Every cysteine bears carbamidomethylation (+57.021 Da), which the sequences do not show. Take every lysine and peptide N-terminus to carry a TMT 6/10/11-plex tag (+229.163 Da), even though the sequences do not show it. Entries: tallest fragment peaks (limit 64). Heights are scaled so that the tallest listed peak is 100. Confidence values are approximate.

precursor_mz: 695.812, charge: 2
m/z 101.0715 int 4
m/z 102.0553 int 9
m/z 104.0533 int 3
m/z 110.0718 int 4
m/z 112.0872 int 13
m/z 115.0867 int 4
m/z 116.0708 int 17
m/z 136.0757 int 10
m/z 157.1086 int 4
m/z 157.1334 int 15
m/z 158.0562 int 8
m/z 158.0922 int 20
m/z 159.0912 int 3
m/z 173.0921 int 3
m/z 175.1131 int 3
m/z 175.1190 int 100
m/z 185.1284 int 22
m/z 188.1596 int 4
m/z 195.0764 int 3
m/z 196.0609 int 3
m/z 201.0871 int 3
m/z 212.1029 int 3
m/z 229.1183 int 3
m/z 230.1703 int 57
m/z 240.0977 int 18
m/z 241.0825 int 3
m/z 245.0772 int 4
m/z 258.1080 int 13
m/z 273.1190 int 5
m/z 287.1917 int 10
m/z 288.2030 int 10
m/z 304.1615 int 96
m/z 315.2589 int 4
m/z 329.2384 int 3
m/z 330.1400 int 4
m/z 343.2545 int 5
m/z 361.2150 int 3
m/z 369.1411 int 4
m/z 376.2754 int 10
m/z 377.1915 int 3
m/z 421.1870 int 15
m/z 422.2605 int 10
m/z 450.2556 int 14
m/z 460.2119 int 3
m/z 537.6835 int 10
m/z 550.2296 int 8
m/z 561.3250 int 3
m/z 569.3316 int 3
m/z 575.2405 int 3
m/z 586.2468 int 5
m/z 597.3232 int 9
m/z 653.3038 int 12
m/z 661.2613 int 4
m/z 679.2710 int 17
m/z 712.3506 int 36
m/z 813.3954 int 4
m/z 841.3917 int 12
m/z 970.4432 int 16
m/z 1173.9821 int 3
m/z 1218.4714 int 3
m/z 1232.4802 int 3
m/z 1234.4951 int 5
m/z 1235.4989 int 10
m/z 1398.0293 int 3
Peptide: GYFDEEMN[Deamidated]R
Reliability: 99%
PTMs: deamidation on N8; Chemical formula: C57[13C]4H88N13[15N]O21S; Matched intensity: 53%; Bonds covered: 7 of 8; Protein match: Plectin (Plec, Q9QXS1); Residues the ladder does not order: M7-N8
What each peak is:
y1: 175.1190
tag ion: 230.1703
b4: 712.3506
y1-17: 158.0922
y5: 679.2710
b6: 970.4432
y3: 421.1870
b2: 450.2556
immonium R-17: 112.0872
b5: 841.3917
immonium Y: 136.0757
a2: 422.2605
b1: 287.1917
immonium E: 102.0553
b3: 597.3232
y4: 550.2296
y2-17: 273.1190
y5-18: 661.2613
y1-18: 157.1086
internal DE: 245.0772
a5: 813.3954
a3: 569.3316
immonium M: 104.0533

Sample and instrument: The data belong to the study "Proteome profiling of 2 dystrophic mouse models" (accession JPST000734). Material from Mus musculus was analysed. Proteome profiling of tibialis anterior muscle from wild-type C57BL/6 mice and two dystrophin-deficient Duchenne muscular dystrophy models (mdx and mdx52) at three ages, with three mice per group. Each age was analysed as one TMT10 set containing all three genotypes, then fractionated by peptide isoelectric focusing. Protease used: trypsin. Note that the data were acquired on Q Exactive with HCD fragmentation.